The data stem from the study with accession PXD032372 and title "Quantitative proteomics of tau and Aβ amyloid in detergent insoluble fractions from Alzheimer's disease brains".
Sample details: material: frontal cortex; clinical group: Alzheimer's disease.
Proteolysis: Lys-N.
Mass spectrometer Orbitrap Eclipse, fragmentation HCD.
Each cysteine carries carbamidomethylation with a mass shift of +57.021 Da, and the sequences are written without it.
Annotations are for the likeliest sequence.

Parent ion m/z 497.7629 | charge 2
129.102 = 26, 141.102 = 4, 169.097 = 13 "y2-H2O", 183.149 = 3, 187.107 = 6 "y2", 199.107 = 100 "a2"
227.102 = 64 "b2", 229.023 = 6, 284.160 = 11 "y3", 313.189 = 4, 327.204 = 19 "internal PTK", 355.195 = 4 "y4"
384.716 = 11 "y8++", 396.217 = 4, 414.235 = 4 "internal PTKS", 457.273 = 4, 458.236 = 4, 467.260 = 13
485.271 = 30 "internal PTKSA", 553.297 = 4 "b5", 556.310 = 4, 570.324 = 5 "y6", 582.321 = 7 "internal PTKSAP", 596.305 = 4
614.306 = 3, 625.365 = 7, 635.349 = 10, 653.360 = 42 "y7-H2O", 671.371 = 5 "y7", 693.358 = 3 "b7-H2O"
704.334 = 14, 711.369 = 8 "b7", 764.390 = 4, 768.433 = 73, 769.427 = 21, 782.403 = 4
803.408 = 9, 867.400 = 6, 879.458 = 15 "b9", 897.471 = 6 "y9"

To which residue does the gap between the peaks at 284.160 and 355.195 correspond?
The peaks are 71.035 apart, matching alanine (A) with residue mass 71.037.

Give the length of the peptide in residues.
Number of residues: 10.

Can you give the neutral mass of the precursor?
A neutral mass of 993.511 Da follows from (m/z − 1.00728) × 2.

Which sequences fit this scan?
  PEPTKSAPAP [99%]

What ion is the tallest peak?
Assignment for m/z 199.107: a2, i.e. the first 2 residues (PE), charge 1+, minus CO.

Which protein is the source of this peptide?
Histone H2B type 1-D (H2BC5, P58876), residues 2 to 11.

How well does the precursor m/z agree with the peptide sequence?
theoretical_mz=497.7638; error=-1.9 ppm.